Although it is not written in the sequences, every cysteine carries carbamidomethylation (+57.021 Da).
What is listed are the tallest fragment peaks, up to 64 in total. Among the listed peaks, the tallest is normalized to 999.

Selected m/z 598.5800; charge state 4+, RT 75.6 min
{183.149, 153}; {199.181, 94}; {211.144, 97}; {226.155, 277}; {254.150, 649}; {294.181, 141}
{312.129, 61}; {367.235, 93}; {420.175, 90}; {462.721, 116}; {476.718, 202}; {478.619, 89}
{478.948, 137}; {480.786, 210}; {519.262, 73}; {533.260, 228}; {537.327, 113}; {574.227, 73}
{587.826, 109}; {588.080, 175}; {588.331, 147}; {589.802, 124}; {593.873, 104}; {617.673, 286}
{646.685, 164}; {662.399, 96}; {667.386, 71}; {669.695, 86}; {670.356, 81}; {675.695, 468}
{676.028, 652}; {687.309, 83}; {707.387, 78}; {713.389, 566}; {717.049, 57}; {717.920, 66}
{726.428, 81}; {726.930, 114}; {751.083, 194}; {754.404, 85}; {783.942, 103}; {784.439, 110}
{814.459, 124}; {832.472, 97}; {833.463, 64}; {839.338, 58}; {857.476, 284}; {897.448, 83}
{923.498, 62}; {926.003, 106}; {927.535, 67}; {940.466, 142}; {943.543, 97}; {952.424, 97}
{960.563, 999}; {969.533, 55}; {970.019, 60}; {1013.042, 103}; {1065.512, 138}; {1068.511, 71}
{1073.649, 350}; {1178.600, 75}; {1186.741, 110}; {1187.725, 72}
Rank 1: (+43.01)-PLLSSHFDQHLLPQRVSVFK
Assignment confidence: 0.99
Formula: C110H171N31O29
Calculated mass: 2390.2859 Da
Precursor error: +2.1 ppm
Backbone bonds with an ion: 13 of 19
Protein match: Zinc finger protein 687 (ZNF687, Q8N1G0)
Measured neutral mass: 2390.291 Da
Order taken from the database: P13-V18, F19-K20
Identified fragments: int(LP-CO) (183.149) | int(LP) (211.144) | a2 (226.155) | b2 (254.150) | y2 (294.181) | int(SSH) (312.129) | b3 (367.235) | y8^2 (480.786) | y9^2 (537.327) | y10^2 (593.873) | y15^3 (617.673) | y16^3 (646.685) | y11^2 (662.399) | int(PQRVSV) (667.386) | y17^3 (675.695) | y17^3 isotope (676.028) | y18^3 (713.389) | y12-NH3^2 (717.920) | y12^2 (726.428) | y12^2 isotope (726.930) | y19^3 (751.083) | y13^2 (783.942) | y13^2 isotope (784.439) | y14^2 (857.476) | y15^2 (926.003) | y8-NH3 (943.543) | y8 (960.563) | y17^2 (1013.042) | b9 (1068.511) | y9 (1073.649) | y10 (1186.741)

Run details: In terms of species, the sample is from Homo sapiens. The sample: strain: U2OS; treatment: untreated; time: 0 h; extract: His10-SUMO-2 conjugate purification (denaturing). enzyme=trypsin. MS/MS fragmentation: HCD.